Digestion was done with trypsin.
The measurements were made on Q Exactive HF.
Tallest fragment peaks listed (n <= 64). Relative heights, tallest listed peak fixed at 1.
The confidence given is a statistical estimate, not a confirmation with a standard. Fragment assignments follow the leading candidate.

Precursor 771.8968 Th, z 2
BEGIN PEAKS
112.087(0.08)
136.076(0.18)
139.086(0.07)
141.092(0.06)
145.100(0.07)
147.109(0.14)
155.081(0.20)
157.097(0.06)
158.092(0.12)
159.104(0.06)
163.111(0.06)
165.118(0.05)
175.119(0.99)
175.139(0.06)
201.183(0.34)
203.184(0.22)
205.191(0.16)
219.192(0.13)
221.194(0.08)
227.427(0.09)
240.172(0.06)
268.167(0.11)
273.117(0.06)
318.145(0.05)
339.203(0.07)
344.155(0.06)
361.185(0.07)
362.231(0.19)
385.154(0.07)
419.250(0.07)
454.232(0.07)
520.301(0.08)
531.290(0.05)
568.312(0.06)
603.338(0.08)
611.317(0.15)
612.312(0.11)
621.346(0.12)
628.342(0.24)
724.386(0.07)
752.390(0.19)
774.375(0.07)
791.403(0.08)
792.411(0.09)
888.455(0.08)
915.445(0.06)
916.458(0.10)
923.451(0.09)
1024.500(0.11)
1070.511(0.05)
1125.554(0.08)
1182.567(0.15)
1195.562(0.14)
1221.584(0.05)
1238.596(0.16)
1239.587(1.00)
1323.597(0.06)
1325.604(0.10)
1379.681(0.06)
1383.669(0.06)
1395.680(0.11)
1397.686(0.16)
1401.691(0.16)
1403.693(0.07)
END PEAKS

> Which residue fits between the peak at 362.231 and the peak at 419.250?
Between the peaks lies a gap of 57.019, matching glycine (G), for which the residue mass is 57.021.

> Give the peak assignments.
- Imm-R-NH3, 112.087
- Imm-Y, 136.076
- y1-NH3+, 158.092
- y1+, 175.119
- int PGI, 268.167
- y2-NH3+, 273.117
- int YPG, 318.145
- int PGIA, 339.203
- y3-NH3+, 344.155
- y3+, 361.185
- b1+, 362.231
- b2+, 419.250
- int PGIAD, 454.232
- b3+, 520.301
- y5+, 531.290
- b4-H2O+, 603.338
- y6-NH3+, 611.317
- b4+, 621.346
- y6+, 628.342
- b5+, 752.390
- y7-NH3+, 774.375
- y7+, 791.403
- b6+, 915.445

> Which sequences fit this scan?
[+304.2054]-GGTTMYPGIADR
Probability correct: 99%